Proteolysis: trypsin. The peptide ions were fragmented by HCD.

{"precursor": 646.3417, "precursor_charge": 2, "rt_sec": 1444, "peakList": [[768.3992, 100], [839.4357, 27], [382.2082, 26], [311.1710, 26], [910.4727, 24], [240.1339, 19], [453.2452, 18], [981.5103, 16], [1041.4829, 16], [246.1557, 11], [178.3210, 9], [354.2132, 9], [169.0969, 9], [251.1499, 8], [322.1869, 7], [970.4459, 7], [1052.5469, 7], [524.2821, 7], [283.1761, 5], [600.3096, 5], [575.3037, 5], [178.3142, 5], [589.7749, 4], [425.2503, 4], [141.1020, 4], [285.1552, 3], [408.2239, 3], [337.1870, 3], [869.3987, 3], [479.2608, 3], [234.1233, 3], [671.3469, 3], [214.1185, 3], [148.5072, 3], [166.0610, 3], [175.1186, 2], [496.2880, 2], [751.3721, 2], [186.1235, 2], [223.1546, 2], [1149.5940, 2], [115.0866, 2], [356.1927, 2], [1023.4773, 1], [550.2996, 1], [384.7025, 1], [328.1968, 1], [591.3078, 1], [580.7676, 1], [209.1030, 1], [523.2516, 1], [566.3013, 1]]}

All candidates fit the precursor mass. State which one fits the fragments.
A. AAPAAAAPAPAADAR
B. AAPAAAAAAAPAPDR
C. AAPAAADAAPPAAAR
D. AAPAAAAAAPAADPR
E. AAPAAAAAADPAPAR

Answer: A
Match counts for b and y ions: 17 for A, 14 for B, 12 for C, 14 for D and 15 for E.

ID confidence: secure, 99%
Annotated peaks: 115.0866: a2, 141.1020: int(AP-CO), 169.0969: int(AP), 175.1186: y1, 214.1185: int(AAA), 240.1339: b3, 246.1557: y2, 283.1761: a4, 285.1552: int(AAAA), 311.1710: b4, 337.1870: int(APAP), 354.2132: a5, 382.2082: b5, 384.7025: y8^2, 408.2239: int(PAPAA), 425.2503: a6, 453.2452: b6, 479.2608: int(PAAAAP), 496.2880: a7, 523.2516: int(PAPAAD), 524.2821: b7, 566.3013: y13-H2O^2, 575.3037: y13^2, 600.3096: y6, 671.3469: y7, 751.3721: y8-NH3, 768.3992: y8, 839.4357: y9, 910.4727: y10, 981.5103: y11, 1052.5469: y12, 1149.5940: y13